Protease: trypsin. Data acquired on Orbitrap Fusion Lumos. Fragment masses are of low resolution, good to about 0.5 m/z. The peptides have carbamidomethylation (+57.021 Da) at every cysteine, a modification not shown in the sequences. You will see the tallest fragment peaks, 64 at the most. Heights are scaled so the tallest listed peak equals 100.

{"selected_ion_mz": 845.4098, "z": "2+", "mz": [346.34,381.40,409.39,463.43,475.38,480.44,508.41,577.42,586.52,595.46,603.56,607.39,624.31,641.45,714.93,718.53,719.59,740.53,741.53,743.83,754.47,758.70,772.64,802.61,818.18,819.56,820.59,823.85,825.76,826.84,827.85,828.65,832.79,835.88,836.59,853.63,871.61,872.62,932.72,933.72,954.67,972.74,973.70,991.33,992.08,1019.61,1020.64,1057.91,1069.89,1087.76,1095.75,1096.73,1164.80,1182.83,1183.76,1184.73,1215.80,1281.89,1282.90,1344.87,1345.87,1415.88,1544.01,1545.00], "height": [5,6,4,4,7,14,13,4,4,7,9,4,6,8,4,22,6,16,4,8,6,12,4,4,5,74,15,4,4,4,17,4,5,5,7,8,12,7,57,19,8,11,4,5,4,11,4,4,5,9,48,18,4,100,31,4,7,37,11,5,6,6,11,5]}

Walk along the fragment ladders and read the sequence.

Precursor m/z 845.4098 at 2+ works out to 1688.805 Da neutral mass.

y ladder, read from the C-terminal end, beginning with water plus a proton (19.018):
y? 346.34: +327.32 = a gap, left open
y? 475.38: +129.04 = E
y? 603.56: +128.18 = K/Q
y? 718.53: +114.97 = D
y? 819.56: +101.03 = T
y? 932.72: +113.16 = L/I
y? 1095.75: +163.03 = Y
y? 1182.83: +87.08 = S
y? 1281.89: +99.06 = V
Beyond the last y ion, up to the whole peptide (MH+): 407.92 = a gap, left open

b series, read from the N-terminus, starting from a proton (1.007):
b? 409.39: +408.38 = a gap, left open
b? 508.41: +99.02 = V
b? 595.46: +87.05 = S
b? 758.70: +163.24 = Y
b? 871.61: +112.91 = L/I
b? 972.74: +101.13 = T
b? 1087.76: +115.02 = D
b? 1215.80: +128.04 = K/Q
b? 1344.87: +129.07 = E
b? 1415.88: +71.01 = A
b? 1544.01: +128.13 = K/Q
Beyond the last b ion, up to the whole peptide (MH+, less water): 127.79 = K/Q

Sequence with mass gaps: [408.38 Da]VSYLTD(K/Q)EA(K/Q)(K/Q). Leu and Ile weigh the same, so both are written L.

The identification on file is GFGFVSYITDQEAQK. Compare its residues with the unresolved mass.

408.38: GFGF, 408.180 by calculation
The peptide's calculated mass is 1688.805 Da.

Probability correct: 99%
Annotation:
1182.83,y10
819.56,y7
932.72,y8
1095.75,y9
1281.89,y11
1183.76,y10 iso1
718.53,y6
933.72,y8 iso1
1096.73,y9 iso1
740.53,b7-H2O
820.59,y7 iso1
480.44,a5
508.41,b5
871.61,b8
758.70,b7
1282.90,y11 iso1
1544.01,b14
972.74,b9
1087.76,b10
603.56,y5
743.83,y13^2
641.45,y11^2
954.67,b9-H2O
853.63,b8-H2O
836.59,p-H2O^2
475.38,y4
595.46,b6
1215.80,b11
872.62,b8 iso1
719.59,y6 iso1
381.40,a4
1415.88,b13
1545.00,b14 iso1
1344.87,b12
346.34,y3
409.39,b4
1164.80,y10-H2O
973.70,b9 iso1
577.42,b6-H2O
586.52,y5-NH3
741.53,b7-H2O iso1
802.61,y7-NH3